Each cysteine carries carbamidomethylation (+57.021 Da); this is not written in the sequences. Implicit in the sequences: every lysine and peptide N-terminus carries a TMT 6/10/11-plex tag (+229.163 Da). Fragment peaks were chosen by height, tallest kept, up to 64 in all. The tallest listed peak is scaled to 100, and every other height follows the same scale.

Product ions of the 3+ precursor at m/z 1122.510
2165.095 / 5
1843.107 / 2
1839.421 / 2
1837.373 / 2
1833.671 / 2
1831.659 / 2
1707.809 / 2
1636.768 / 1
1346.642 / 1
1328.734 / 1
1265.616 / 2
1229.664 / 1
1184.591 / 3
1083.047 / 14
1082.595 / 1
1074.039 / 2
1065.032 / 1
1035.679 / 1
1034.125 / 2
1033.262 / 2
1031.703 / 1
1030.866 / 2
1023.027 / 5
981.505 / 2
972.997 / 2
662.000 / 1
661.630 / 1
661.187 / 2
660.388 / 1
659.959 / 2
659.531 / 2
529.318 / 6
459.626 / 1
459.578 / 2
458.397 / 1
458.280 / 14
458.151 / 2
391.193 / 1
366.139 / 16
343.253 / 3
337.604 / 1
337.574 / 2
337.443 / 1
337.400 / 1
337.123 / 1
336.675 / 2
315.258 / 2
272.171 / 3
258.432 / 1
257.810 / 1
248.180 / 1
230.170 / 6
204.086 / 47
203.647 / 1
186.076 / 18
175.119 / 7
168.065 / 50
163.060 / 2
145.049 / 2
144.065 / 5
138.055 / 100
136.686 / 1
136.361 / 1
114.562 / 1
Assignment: LDAPTNLQFVNETDR, glycosylated (about 1404 Da of glycan, composition uncertain) [90%]
Measured neutral mass: 3364.508 Da
Assignments: 175.12 [y1] | 391.19 [y3] | 343.25 [b1] | 458.28 [b2] | 529.32 [b3] | 1082.60 [b8] | 1229.66 [b9] | 1328.73 [b10] | 315.26 [a1] | 138.06 [oxonium HexNAc fragment] | 144.07 [oxonium HexNAc fragment] | 168.07 [oxonium HexNAc-2H2O] | 186.08 [oxonium HexNAc-H2O] | 204.09 [oxonium HexNAc] | 366.14 [oxonium HexHexNAc] | 981.51 [Y0++] | 1083.05 [Y1++] | 1184.59 [Y2++] | 1265.62 [Y3++] | 1346.64 [Y4++] | 2165.10 [Y1] | 230.17 [cleaved tag]

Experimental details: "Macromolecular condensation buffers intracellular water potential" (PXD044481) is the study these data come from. The sample comes from Mus musculus. The sample: material: primary lung fibroblasts; tmt channels: control, hypoosmotic, hyperosmotic, low temperature, high temperature (duplicates) mixed in one run. Proteolysis was carried out with trypsin. Acquired on Q Exactive with HCD.